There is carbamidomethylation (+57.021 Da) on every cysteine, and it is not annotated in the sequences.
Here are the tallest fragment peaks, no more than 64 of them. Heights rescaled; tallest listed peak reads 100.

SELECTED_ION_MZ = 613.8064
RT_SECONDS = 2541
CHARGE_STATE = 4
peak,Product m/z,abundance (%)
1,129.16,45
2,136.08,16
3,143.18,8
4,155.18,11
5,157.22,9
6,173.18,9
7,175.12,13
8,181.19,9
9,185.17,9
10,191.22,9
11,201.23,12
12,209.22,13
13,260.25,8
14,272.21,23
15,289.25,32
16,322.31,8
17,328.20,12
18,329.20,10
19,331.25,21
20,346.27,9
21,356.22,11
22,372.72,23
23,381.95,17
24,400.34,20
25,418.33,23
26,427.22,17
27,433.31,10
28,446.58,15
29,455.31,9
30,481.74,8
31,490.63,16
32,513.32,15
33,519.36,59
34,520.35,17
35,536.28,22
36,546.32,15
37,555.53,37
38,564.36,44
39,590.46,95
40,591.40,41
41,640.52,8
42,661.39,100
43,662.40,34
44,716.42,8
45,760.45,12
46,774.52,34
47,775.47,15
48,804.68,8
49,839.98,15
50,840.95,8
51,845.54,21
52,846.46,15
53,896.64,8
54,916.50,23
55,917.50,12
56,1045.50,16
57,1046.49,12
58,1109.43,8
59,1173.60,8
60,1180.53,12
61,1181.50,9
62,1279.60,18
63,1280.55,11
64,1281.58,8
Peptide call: MSHAHPTFAEAVKEAALAATENR
Confidence in the match: 0.99
PTMs: none
Molecular formula: C105H166N32O34S
Calculated mass: 2451.1965 Da
Error: +0.0 ppm
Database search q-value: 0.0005
Observed mass: 2451.196 Da
Order taken from the database: M1-H3, P6-T7, A9-E10, L17-A18
Matched peaks: y6 or b6 (661.39), y5 (590.46), y4 (519.36), b5 (564.36), y5 isotope (591.40), b10²⁺ (555.53), y7 (774.52), y2 (289.25), y2-NH3 (272.21), y9 (916.50), y3 (418.33), a5 (536.28), b6²⁺ or y6²⁺ (331.25), y8 (845.54), y3-H2O (400.34), b12 (1279.60), y4 isotope (520.35), b7²⁺ (381.95), b4 (427.22), y10 (1045.50), y7 isotope (775.47), b5-H2O (546.32), b16²⁺ (839.98), b14³⁺ (513.32), y1 (175.12), y9 isotope (917.50), b11 (1180.53), y10 isotope (1046.49), a3 (328.20), b3 (356.22), b12 isotope (1280.55), b11 isotope (1181.50), y1-H2O (157.22), a2 (191.22), b8²⁺ (455.31), b10 or y21-NH3²⁺ (1109.43), y11 (1173.60), b15²⁺ (804.68), b12²⁺ (640.52), y4²⁺ (260.25)

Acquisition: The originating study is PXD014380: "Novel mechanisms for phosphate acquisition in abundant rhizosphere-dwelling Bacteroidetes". The sample analysed here came from Flavobacterium sp. 316. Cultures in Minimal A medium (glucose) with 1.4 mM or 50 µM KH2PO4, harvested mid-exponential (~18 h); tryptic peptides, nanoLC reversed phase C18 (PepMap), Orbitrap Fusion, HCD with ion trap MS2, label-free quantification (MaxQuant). Sample details: strain: DSM2064 (UW101); treatment: phosphate replete; dose: 1.4 mM KH2PO4; medium: Minimal A medium with glucose. Digest: trypsin. Run on Orbitrap Fusion ETD. The fragment scans are low resolution (about ±0.5 m/z).